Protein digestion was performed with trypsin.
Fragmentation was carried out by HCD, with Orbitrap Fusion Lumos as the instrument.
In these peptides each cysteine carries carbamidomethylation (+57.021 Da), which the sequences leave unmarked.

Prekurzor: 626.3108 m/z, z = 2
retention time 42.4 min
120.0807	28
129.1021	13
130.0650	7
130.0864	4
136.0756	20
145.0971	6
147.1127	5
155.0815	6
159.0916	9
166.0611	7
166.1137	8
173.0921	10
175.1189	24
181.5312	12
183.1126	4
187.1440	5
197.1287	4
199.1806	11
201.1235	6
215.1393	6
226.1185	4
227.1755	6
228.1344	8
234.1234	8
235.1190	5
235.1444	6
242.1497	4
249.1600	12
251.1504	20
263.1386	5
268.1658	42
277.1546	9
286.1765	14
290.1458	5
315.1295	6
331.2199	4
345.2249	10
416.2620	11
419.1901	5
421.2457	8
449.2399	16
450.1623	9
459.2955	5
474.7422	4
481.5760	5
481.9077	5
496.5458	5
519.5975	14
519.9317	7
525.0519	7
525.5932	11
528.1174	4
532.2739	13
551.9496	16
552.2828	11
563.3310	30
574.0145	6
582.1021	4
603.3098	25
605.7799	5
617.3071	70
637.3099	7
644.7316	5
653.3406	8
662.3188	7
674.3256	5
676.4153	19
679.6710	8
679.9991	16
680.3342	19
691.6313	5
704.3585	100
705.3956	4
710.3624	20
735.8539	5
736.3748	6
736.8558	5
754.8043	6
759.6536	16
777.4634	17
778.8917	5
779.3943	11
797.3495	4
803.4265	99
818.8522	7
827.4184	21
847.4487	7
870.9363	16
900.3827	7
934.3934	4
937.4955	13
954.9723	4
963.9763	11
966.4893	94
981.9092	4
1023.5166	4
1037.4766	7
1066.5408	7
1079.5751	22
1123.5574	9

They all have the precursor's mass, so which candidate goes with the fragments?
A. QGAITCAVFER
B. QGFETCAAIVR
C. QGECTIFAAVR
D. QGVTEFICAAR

Pick C, QGECTIFAAVR.

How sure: 99%
Marked peaks: {"y1": 175.1189, "y3": 345.2249, "y4": 416.2620, "y5": 563.3310, "y6": 676.4153, "y7": 777.4634, "y8": 937.4955, "y9": 1066.5408, "y10": 1123.5574, "b3": 315.1295, "precursor-H2O++": 617.3071, "F immonium": 120.0807}
Looks chimeric with: ATLYVTAIEDR [z=2] - b2 173.0921, b3 286.1765, y2 290.1458, y3 419.1901, b4 449.2399, y4 532.2739, y5 603.3098, y6 704.3585, y7 803.4265, y8 966.4893, y9 1079.5751